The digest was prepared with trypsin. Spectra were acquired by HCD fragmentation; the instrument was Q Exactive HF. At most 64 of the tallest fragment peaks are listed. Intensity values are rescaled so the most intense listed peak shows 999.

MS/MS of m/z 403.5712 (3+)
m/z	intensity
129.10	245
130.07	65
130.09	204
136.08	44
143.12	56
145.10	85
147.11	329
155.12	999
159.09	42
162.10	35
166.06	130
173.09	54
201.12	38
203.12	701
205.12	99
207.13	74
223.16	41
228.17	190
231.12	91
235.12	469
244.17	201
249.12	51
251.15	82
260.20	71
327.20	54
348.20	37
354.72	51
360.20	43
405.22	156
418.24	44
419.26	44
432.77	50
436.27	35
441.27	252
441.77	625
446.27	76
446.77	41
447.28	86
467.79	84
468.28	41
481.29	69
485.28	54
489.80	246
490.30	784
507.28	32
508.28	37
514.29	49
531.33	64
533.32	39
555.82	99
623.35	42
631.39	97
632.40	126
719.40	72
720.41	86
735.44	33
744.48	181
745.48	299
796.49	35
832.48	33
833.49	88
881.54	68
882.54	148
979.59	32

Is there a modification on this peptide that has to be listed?
Yes, the peptide is modified: carbamidomethylation on K6.

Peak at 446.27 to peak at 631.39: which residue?
Observed 185.12, residue mass 185.12, matched to lysine (K) with carbamidomethylation.

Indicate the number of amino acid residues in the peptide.
It contains 9 residues.

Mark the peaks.
129.10 y1-H2O, 130.09 y1-NH3, 147.11 y1, 159.09 imm. W, 203.12 a2, 231.12 b2, 260.20 y2, 348.20 internal PHL, 436.27 internal HLK(+57.02), 441.27 y6(2+), 446.27 y3, 485.28 internal LK(+57.02)W, 489.80 y7(2+), 533.32 internal PHLK(+57.02), 631.39 y4, 719.40 internal PHLK(+57.02)W, 744.48 y5, 832.48 internal PHLK(+57.02)WI, 881.54 y6

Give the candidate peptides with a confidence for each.
VMPHLK(+57.02)WIK - 90%

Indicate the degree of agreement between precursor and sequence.
Error in ppm: +1.5 (calculated m/z 403.5706).